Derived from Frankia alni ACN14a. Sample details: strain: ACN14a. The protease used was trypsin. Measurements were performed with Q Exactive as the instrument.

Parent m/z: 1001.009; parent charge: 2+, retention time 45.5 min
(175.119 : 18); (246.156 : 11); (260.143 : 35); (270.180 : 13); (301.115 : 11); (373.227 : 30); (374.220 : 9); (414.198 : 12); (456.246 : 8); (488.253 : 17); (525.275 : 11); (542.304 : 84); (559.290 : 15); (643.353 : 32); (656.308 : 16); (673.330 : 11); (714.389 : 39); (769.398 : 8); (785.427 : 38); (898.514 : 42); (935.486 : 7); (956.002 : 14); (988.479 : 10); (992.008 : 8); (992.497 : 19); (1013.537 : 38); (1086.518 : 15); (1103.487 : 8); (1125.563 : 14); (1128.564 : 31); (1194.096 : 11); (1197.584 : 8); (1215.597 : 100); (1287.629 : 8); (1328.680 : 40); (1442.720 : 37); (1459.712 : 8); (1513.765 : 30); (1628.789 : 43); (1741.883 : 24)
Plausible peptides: {"MKIDANLSDDLAATPAGAAR": 0.99}
Matched intensity: 90%; Backbone bonds with an ion: 16 of 19; From protein: N5,N10-methylenetetrahydromethanopterin reductase-related protein (FRAAL4774, Q0RGH2); Protein positions: 1-20; Observed mass: 2000.003 Da
Peak identities:
y1	175.119
y2	246.156
y6	542.304
y7	643.353
y8	714.389
y9	785.427
y10	898.514
y11	1013.537
y12	1128.564
y13	1215.597
y14	1328.680
y15	1442.720
y16	1513.765
y17	1628.789
y18	1741.883
y19 2+	935.486
b2	260.143
b3	373.227
b4	488.253
b5	559.290
b6	673.330
b9	988.479
b12	1287.629
b14	1459.712
y6-NH3	525.275
y13-H2O	1197.584
b6-NH3	656.308
b7-NH3	769.398
parent-H2O 2+	992.008
parent-NH3 2+	992.497
internal DAN	301.115
internal IDAN	414.198